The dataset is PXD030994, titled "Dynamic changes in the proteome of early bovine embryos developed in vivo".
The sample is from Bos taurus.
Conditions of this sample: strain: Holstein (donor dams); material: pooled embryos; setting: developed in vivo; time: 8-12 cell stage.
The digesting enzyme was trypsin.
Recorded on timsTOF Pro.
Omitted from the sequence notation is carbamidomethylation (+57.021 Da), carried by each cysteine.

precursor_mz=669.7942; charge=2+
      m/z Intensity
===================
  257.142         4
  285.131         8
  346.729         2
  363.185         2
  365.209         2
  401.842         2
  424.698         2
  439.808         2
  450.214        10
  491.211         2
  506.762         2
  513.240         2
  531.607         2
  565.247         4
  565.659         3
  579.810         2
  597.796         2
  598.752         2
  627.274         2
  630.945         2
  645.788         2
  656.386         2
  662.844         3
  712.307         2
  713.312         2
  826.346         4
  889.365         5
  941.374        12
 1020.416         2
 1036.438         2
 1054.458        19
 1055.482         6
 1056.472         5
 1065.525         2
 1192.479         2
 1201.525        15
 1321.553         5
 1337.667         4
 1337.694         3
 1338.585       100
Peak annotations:
363.185: y3
450.214: y4
712.307: y6
826.346: y7
941.374: y8
1054.458: y9
1201.525: y10
285.131: b2
513.240: b4
1192.479: b10
1036.438: y9-H2O
1338.585: precursor
Putative peptide: HFLDNFDSSEK
Match confidence: 99%
Modified residues: none; Elemental formula: C59H83N15O21; Precursor mass error: -11.2 ppm; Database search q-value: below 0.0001; Organism: Bos taurus; Measured neutral mass: 1337.574 Da